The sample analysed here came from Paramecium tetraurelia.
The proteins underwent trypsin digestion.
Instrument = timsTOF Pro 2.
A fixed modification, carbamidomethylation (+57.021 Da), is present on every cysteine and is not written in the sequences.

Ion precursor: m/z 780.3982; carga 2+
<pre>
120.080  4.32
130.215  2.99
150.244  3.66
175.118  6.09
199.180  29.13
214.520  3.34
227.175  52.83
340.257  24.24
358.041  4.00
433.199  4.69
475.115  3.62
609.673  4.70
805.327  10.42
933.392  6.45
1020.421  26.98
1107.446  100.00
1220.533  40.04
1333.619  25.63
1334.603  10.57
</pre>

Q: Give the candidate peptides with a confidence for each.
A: LILLSSQQEDEER, high

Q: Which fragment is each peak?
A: 175.118 y1 | 199.180 a2 | 227.175 b2 | 340.257 b3 | 433.199 y3 | 805.327 y6 | 933.392 y7 | 1020.421 y8 | 1107.446 y9 | 1220.533 y10 | 1333.619 y11

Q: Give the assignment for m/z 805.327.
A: Peak at m/z 805.327, assigned y6: the last 6 residues (QEDEER), charge 1+.